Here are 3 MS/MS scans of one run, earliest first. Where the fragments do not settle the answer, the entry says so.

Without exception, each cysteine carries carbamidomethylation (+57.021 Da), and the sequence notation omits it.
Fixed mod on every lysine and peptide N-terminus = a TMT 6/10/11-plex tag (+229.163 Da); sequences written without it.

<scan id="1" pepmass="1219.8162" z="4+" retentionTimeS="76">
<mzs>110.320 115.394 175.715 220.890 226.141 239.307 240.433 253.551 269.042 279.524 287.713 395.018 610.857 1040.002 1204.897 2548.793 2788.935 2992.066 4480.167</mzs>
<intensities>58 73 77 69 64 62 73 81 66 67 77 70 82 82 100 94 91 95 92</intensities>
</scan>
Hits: unidentified
Measured neutral mass: 4875.236 Da

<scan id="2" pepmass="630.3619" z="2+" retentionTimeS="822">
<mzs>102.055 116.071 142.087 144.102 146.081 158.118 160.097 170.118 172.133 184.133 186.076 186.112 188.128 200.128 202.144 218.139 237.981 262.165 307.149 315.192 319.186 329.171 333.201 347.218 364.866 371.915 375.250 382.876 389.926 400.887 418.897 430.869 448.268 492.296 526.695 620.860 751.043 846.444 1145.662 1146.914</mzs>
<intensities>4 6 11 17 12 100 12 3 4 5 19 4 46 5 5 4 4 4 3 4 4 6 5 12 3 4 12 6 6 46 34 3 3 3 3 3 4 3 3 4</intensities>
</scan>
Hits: unassigned
Measured neutral mass: 1258.709 Da

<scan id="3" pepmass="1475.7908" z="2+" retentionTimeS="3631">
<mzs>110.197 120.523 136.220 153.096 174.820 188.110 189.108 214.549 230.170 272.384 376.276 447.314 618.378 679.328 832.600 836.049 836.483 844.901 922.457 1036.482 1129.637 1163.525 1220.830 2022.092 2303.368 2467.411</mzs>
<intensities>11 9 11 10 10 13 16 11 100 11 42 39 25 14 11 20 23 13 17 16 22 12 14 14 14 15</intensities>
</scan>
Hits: not identified
Measured neutral mass: 2949.567 Da

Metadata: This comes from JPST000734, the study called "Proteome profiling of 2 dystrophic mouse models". Sampled organism(s): Mus musculus. Experimental condition: strain: C57BL/6 background; material: tibialis anterior muscle; health: mixed: healthy and Duchenne muscular dystrophy models; time: 16 weeks of age; multiplexed genotypes: wild type, mdx, mdx52 (3 mice each); fraction: IEF fraction 53. Proteins were subjected to digestion with trypsin. MS/MS on Q Exactive, fragmentation by HCD.